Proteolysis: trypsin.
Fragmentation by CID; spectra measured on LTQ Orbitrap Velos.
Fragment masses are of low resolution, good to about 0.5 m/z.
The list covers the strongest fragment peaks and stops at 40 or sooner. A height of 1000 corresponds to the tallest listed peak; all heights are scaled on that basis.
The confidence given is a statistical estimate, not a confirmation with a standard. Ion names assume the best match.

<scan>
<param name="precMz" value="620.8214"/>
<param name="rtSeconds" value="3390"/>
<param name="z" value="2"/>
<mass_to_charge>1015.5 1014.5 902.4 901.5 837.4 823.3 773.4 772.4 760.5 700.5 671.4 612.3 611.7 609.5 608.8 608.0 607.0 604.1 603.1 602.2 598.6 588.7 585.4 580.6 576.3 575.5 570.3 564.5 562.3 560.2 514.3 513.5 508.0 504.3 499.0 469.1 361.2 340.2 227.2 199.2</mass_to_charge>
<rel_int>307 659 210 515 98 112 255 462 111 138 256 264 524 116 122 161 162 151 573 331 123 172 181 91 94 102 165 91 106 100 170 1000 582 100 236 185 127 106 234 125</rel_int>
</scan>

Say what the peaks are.
199.2: a2
227.2: b2
340.2: b3
361.2: y2
469.1: b4
508.0: y7++
564.5: y8++
570.3: b5
611.7: precursor-H2O++
671.4: y4
772.4: y5
773.4: y5 13C
901.5: y6
902.4: y6 13C
1014.5: y7
1015.5: y7 13C

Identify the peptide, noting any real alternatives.
LLLETYM[+15.9949]WR (near certain, 99%)

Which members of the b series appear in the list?
b2, b3, b4 and b5.

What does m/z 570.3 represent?
That's b5 at m/z 570.3, in other words the first 5 residues (LLLET), charge 1+.

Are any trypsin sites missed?
None were missed.

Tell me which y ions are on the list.
y2, y4, y5, y6, y7 and y8.